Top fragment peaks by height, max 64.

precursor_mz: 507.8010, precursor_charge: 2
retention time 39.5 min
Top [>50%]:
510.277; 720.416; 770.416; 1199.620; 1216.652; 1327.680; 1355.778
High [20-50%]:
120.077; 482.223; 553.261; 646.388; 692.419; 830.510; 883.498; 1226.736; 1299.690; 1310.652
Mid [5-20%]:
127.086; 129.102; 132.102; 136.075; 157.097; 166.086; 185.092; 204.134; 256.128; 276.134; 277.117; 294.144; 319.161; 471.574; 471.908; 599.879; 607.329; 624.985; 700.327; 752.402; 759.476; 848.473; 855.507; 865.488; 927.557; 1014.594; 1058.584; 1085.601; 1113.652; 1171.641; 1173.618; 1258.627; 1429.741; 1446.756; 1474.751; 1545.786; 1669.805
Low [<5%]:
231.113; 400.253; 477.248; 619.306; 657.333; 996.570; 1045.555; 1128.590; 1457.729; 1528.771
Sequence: SPAIGRTSIL (almost certain, 99%)
PTMs: none; Molecular formula: C44H79N13O14; Calculated monoisotopic mass: 1013.5869 Da; Error: +0.5 ppm; Intensity explained: 21%; Backbone bonds with an ion: 6 of 9; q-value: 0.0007; Taxon: Homo sapiens
Identified fragments:
770.42,b8
883.50,b9
830.51,y8
646.39,y6
927.56,y9
759.48,y7
855.51,a9
1014.59,precursor
256.13,b3
132.10,y1
185.09,b2
752.40,b8-H2O
865.49,b9-H2O
157.10,a2
Another precursor seems to contribute: RPAANPIQF/2 at m/z 507.28, with y1 166.09, y2 294.14, b5 510.28, b6 607.33, b7 720.42, b8 848.47

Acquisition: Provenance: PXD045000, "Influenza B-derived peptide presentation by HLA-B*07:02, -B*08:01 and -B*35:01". The specimen is from Homo sapiens. Undigested sample; no protease applied. Measurements were performed with Q Exactive as the instrument.